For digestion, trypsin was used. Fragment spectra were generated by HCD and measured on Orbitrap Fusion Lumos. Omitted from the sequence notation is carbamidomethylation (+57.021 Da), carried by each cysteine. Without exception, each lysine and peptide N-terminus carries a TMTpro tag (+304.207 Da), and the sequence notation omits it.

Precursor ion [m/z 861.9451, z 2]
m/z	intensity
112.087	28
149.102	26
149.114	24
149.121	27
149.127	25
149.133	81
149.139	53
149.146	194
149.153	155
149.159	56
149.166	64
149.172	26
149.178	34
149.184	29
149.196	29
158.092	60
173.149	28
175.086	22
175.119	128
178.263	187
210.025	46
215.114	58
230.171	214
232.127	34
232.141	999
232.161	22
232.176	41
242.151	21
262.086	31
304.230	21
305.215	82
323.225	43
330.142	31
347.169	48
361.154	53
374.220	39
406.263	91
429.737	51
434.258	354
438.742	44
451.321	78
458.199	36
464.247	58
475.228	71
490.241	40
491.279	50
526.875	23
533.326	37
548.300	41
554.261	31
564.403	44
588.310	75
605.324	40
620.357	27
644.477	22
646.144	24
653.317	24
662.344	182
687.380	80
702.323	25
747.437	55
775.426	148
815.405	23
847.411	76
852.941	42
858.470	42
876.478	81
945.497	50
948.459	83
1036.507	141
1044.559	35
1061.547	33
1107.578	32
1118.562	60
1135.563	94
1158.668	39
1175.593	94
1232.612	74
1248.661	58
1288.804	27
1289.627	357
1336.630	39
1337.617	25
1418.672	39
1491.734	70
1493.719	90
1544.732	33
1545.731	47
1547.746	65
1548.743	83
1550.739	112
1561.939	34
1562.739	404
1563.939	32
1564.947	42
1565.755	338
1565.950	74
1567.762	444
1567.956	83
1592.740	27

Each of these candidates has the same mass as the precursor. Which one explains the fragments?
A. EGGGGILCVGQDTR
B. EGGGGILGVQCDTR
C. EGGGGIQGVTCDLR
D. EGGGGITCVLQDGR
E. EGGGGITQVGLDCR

D, i.e. EGGGGITCVLQDGR. Match counts for b and y ions: 14 for A, 14 for B, 14 for C, 23 for D and 16 for E.

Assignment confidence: very strong
Annotation: immonium R-NH3 at 112.087, y1-NH3 at 158.092, y1 at 175.119, y2-NH3 at 215.114, y2 at 232.141, LQ internal at 242.151, TC internal at 262.086, cleaved tag at 305.215, y3-NH3 at 330.142, y3 at 347.169, TCV internal at 361.154, a1 at 406.263, b1 at 434.258, y4-NH3 at 458.199, y4 at 475.228, b2 at 491.279, b3 at 548.300, y5 at 588.310, b4 at 605.324, b5 at 662.344, y6 at 687.380, a6 at 747.437, b6 at 775.426, y7 at 847.411, p-H2O^2 at 852.941, b7-H2O at 858.470, b7 at 876.478, y8 at 948.459, b8 at 1036.507, y9 at 1061.547, y10 at 1118.562, y11 at 1175.593, y12 at 1232.612, b10 at 1248.661, y13 at 1289.627, b12 at 1491.734